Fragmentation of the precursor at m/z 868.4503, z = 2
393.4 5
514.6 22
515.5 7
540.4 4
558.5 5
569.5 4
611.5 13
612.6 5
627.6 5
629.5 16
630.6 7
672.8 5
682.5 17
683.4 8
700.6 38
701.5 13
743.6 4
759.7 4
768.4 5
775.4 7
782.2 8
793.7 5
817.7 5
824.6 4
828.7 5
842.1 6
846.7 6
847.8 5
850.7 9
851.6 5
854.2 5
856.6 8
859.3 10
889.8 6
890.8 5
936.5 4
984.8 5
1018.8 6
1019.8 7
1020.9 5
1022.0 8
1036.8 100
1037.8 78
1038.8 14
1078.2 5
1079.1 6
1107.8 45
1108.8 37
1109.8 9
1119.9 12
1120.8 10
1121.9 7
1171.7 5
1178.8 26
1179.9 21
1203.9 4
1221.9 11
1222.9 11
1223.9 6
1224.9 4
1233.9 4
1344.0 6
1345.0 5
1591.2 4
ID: SLEDLAAPDFNAVFVK
ID confidence: 90%
Modifications: none
Formula: C80H122N18O25
Calculated mass: 1734.8829 Da
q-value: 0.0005
Observed mass: 1734.886 Da
Annotated peaks:
393.4  y(3)+
824.6  y(7)+
1036.8  y(9)+
1107.8  y(10)+
1178.8  y(11)+
558.5  b(5)+
629.5  b(6)+
700.6  b(7)+
1344.0  b(13)+
1018.8  y(9)-H2O+
540.4  b(5)-H2O+
611.5  b(6)-H2O+
682.5  b(7)-H2O+
859.3  precursor-H2O++
612.6  b(6)-H2O+ M+1
630.6  b(6)+ M+1
683.4  b(7)-H2O+ M+1
701.5  b(7)+ M+1
1037.8  y(9)+ M+1
1108.8  y(10)+ M+1
1179.9  y(11)+ M+1
1345.0  b(13)+ M+1

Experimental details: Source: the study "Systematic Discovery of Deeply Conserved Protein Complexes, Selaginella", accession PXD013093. Sample species: Selaginella moellendorffii. Recorded for this sample: run type: fraction series; material: green tissue; extract: native protein extract, size exclusion chromatography; fraction: SEC fraction 20. The proteins were cleaved with trypsin. Measured on Orbitrap Fusion Lumos. Fragment m/z values are accurate only to about 0.5.